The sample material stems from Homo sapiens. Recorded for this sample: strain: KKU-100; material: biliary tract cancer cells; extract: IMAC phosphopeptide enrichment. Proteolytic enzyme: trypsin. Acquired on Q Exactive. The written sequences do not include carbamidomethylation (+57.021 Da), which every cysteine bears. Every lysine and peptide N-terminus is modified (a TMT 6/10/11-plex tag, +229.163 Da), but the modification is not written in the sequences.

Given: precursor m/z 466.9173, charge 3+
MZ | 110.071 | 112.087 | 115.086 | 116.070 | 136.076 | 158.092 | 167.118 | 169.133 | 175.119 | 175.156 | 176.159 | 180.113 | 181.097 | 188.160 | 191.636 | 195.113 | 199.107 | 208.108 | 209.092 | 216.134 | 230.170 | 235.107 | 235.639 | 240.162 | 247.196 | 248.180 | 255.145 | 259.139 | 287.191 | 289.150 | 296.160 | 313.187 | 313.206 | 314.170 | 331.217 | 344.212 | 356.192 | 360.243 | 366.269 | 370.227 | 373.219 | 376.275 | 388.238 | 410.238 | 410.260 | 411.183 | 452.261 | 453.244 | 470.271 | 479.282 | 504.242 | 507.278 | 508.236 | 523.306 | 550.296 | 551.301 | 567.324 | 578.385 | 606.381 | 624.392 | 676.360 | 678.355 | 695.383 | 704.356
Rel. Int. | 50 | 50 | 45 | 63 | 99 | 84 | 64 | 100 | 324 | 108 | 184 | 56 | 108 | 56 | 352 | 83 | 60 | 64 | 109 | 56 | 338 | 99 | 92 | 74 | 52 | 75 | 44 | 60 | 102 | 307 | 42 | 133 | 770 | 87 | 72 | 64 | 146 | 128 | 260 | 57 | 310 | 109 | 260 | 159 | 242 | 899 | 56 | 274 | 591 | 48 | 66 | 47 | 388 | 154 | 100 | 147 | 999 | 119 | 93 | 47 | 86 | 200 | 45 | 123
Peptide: T(ph)PPVQPPPTR (0.99)
Chemical formula: C57[13C]4H101N15[15N]O19P; Calculated mass: 1397.7271 Da; Precursor mass error: +2.1 ppm; Matched intensity: 55%; Cleavages seen: 7 of 9; Organism: Homo sapiens; Order not fixed by the main ion series: P3-V4, P8-T9
Fragment matches:
  112.087 imm(R-NH3)
  158.092 y(1)-NH3
  167.118 int. PP-CO
  175.119 y(1)
  181.097 int. PT-H2O
  195.113 int. PP
  199.107 int. PT
  230.170 cleaved tag
  235.639 y(4)^2
  259.139 y(2)-NH3
  296.160 int. PPT
  356.192 y(3)-NH3
  373.219 y(3)
  410.260 b(2)-H3PO4
  411.183 b(1)
  452.261 y(4)-H2O
  453.244 y(4)-NH3
  470.271 y(4)
  508.236 b(2)
  550.296 y(5)-NH3
  567.324 y(5)
  606.381 b(4)-H3PO4
  676.360 a(4)
  678.355 y(6)-NH3
  695.383 y(6)
  704.356 b(4)